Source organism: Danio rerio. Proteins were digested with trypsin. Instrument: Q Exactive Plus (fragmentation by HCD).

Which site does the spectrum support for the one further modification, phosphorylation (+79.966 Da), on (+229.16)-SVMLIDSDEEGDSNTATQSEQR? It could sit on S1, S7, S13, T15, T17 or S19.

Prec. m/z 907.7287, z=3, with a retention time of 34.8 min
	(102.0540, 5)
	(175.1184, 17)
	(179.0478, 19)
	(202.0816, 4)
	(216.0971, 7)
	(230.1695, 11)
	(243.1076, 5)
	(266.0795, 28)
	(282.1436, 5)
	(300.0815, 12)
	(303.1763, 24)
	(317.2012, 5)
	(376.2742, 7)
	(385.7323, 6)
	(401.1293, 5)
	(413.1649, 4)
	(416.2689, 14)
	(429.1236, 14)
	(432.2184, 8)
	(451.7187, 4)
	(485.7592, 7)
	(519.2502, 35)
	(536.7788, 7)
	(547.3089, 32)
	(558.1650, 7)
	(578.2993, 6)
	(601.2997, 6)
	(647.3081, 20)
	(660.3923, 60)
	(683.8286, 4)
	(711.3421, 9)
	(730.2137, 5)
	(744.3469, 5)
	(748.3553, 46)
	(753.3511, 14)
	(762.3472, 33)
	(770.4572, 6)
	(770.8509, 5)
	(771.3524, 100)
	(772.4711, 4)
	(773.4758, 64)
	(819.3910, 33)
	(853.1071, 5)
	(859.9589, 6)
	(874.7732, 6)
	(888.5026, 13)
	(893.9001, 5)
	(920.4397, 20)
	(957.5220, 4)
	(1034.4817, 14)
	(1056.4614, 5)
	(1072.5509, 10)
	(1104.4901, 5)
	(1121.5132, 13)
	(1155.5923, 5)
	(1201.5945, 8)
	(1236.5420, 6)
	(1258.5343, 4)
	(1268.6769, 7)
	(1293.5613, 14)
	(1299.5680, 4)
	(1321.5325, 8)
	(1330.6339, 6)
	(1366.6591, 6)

Fits S7, not S1: b3 at 547.3089, b4 at 660.3923 and b5 at 773.4758. Checked against y10 at 1121.5132, y11 at 1236.5420 and y12 at 1293.5613: S7 fits, no fit for S13. The modification must be on S7, not on T15, to fit y8 at 920.4397, y9 at 1034.4817 and y12 at 1293.5613. The position is S7, as in (+229.16)-SVMLIDS(+79.97)DEEGDSNTATQSEQR.

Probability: 99%
What each peak is:
ion	m/z
b5	773.48
b4	660.39
y6	748.36
y4	519.25
y7	819.39
b3	547.31
y2	303.18
y8	920.44
y5	647.31
y1	175.12
b2	416.27
y12	1293.56
y9	1034.48
y10	1121.51
b6	888.50
whole tag	230.17
b8-H3PO4	1072.55
y3	432.22
b9-H3PO4	1201.59
NT internal	216.10
b10-H3PO4	1330.63
y11	1236.54
b1	317.20
y10-NH3	1104.49
imm(E)	102.05
b7-H3PO4	957.52
b9	1299.57
SN internal	202.08
y8-H2O^2	451.72